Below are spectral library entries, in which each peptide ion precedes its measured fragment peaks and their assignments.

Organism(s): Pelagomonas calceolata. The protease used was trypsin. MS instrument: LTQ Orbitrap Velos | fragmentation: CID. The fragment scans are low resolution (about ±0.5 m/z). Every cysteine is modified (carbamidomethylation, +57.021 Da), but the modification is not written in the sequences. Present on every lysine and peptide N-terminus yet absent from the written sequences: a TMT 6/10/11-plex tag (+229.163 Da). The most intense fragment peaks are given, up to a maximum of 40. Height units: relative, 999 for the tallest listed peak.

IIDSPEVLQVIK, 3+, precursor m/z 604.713
Masse 230.1, Int. 28
Masse 242.2, Int. 30
Masse 349.8, Int. 21
Masse 359.0, Int. 22 y4++
Masse 375.3, Int. 30
Masse 376.3, Int. 262 y1+
Masse 377.2, Int. 44 y1+ iso1
Masse 442.9, Int. 34 b6++
Masse 478.7, Int. 20
Masse 488.4, Int. 21
Masse 489.4, Int. 607 y2+
Masse 490.4, Int. 132 y2+ iso1
Masse 491.5, Int. 26
Masse 492.5, Int. 268 b7++
Masse 508.9, Int. 20
Masse 547.4, Int. 21
Masse 548.8, Int. 300 b8++
Masse 549.5, Int. 143
Masse 569.1, Int. 19
Masse 571.4, Int. 17 b3+
Masse 574.3, Int. 24
Masse 613.0, Int. 117
Masse 613.7, Int. 26
Masse 661.6, Int. 55
Masse 662.7, Int. 999 b10++
Masse 663.6, Int. 56
Masse 666.4, Int. 20
Masse 716.6, Int. 65 y4+
Masse 717.6, Int. 17 y4+ iso1
Masse 719.2, Int. 240 b11++
Masse 720.1, Int. 26
Masse 833.6, Int. 28
Masse 884.6, Int. 61 b6+
Masse 885.6, Int. 30 b6+ iso1
Masse 983.7, Int. 106 b7+
Masse 984.6, Int. 51 b7+ iso1
Masse 1050.7, Int. 23
Masse 1051.8, Int. 22
Masse 1052.8, Int. 20
Masse 1096.7, Int. 25 b8+
Certainty: 99%

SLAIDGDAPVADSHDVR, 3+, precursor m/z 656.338
Masse 274.1, Int. 457 y2+
Masse 275.0, Int. 69
Masse 288.1, Int. 76
Masse 383.2, Int. 52
Masse 400.3, Int. 80 y7++
Masse 430.5, Int. 58 b2+
Masse 486.8, Int. 56 b8++
Masse 498.3, Int. 720 y9++
Masse 499.1, Int. 195
Masse 501.3, Int. 229 b3+
Masse 502.3, Int. 73 b3+ iso1
Masse 526.2, Int. 94 y4+
Masse 534.0, Int. 362 y10++
Masse 535.2, Int. 75 b9++
Masse 613.3, Int. 148 y5+
Masse 614.4, Int. 371 b4+
Masse 615.4, Int. 114 b4+ iso1
Masse 619.9, Int. 144 y12++
Masse 629.4, Int. 54
Masse 722.3, Int. 146
Masse 728.4, Int. 196 y6+
Masse 729.4, Int. 308 b5+
Masse 730.5, Int. 78 b5+ iso1
Masse 793.4, Int. 78
Masse 799.4, Int. 371 y7+
Masse 800.4, Int. 190 y7+ iso1
Masse 838.7, Int. 92 b15-H2O++
Masse 847.3, Int. 273 b15++
Masse 848.0, Int. 999
Masse 849.2, Int. 90
Masse 897.3, Int. 69 b16++
Masse 898.4, Int. 138 y8+
Masse 901.5, Int. 398 b7+
Masse 902.5, Int. 207 b7+ iso1
Masse 972.5, Int. 600 b8+
Masse 973.5, Int. 309 b8+ iso1
Masse 974.5, Int. 89
Masse 995.5, Int. 357 y9+
Masse 996.5, Int. 213 y9+ iso1
Masse 997.5, Int. 68
Certainty: 99%

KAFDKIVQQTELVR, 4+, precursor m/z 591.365
Masse 230.1, Int. 98
Masse 376.2, Int. 137
Masse 387.2, Int. 55 y3+
Masse 417.4, Int. 52
Masse 426.6, Int. 102
Masse 455.2, Int. 63
Masse 461.0, Int. 277 b4++
Masse 464.2, Int. 163
Masse 465.3, Int. 54
Masse 475.3, Int. 85
Masse 480.4, Int. 63
Masse 488.3, Int. 81
Masse 497.8, Int. 208
Masse 539.8, Int. 79
Masse 540.6, Int. 174
Masse 545.9, Int. 73
Masse 547.3, Int. 75
Masse 549.3, Int. 57
Masse 601.8, Int. 87
Masse 610.9, Int. 71
Masse 616.4, Int. 61
Masse 617.2, Int. 80 y5+
Masse 644.9, Int. 82
Masse 650.4, Int. 139
Masse 651.5, Int. 208
Masse 653.9, Int. 109
Masse 659.7, Int. 430 b11+++
Masse 686.2, Int. 56
Masse 697.6, Int. 140
Masse 699.9, Int. 51
Masse 711.9, Int. 84
Masse 722.0, Int. 168 y10++
Masse 722.7, Int. 91
Masse 730.3, Int. 140 b13+++
Masse 731.4, Int. 65
Masse 736.7, Int. 999 b7-H2O++
Masse 745.9, Int. 147 b7++
Masse 809.9, Int. 76
Masse 873.4, Int. 51 y7+
Masse 988.8, Int. 54 b11++
Certainty: 99%

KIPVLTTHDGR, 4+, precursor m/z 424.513
Masse 232.1, Int. 258 y2+
Masse 242.6, Int. 207 y4++
Masse 293.3, Int. 87 y5++
Masse 294.2, Int. 86
Masse 337.0, Int. 92
Masse 343.7, Int. 56 y6++
Masse 347.2, Int. 258 y3+
Masse 348.2, Int. 58
Masse 350.8, Int. 387 b2++
Masse 351.5, Int. 74
Masse 367.2, Int. 55
Masse 383.6, Int. 53
Masse 389.5, Int. 90
Masse 398.9, Int. 96
Masse 434.9, Int. 235
Masse 435.7, Int. 63
Masse 449.0, Int. 999 b4++
Masse 449.6, Int. 181
Masse 450.2, Int. 80
Masse 483.0, Int. 51
Masse 484.3, Int. 277 y4+
Masse 485.2, Int. 77 y4+ iso1
Masse 489.1, Int. 257
Masse 491.7, Int. 69
Masse 505.5, Int. 506 b5++
Masse 506.2, Int. 202
Masse 507.5, Int. 75
Masse 513.1, Int. 49
Masse 514.0, Int. 297
Masse 534.1, Int. 77
Masse 547.1, Int. 263 b6-H2O++
Masse 556.1, Int. 338 b6++
Masse 575.6, Int. 76
Masse 584.4, Int. 51
Masse 585.3, Int. 175 y5+
Masse 597.5, Int. 162 b7-H2O++
Masse 598.3, Int. 66
Masse 606.7, Int. 141 b7++
Masse 686.4, Int. 105 y6+
Masse 733.5, Int. 56
Certainty: 99%